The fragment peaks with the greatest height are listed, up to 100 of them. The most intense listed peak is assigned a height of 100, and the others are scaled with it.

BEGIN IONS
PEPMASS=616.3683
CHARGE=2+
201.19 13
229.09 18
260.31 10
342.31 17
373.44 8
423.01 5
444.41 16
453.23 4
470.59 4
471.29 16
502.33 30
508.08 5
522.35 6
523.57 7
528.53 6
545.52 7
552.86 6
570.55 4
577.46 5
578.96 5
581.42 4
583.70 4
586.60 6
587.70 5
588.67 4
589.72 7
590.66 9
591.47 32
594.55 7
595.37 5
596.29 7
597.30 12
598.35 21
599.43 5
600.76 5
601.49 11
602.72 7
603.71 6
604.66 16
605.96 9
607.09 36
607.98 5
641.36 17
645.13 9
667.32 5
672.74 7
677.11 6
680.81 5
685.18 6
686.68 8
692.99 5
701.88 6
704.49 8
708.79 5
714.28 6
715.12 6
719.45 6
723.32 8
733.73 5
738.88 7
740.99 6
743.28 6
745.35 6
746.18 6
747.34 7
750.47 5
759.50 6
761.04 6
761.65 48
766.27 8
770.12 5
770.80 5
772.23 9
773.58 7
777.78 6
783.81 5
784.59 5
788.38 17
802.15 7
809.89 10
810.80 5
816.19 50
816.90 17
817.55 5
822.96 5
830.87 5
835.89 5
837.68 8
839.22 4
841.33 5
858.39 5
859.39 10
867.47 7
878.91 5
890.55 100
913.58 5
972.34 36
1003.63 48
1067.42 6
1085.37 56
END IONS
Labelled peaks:
| m/z | ion |
|---|---|
| 201.19 | a2 |
| 229.09 | b2 |
| 260.31 | y2 |
| 342.31 | b3 |
| 373.44 | y3 |
| 444.41 | y4 |
| 453.23 | b4-H2O |
| 471.29 | b4 |
| 502.33 | y9^2+ |
| 591.47 | y5 |
| 607.09 | precursor-H2O^2+ |
| 641.36 | b6 |
| 704.49 | y6 |
| 761.65 | y7 |
| 788.38 | b7 |
| 859.39 | b8 |
| 890.55 | y8 |
| 972.34 | b9 |
| 1003.63 | y9 |
Proposed peptide: DLIEGLFALIK (prob. 0.99)
Modified residues: none | Formula: C59H98N12O16 | Error: -0.3 ppm | Share of listed intensity explained: 44% | Observed mass: 1230.722 Da

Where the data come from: Species in the dataset: Bathymodiolus thermophilus and Bathymodiolus azoricus. Digest: trypsin. MS2 resolution: low (0.5 m/z tolerance).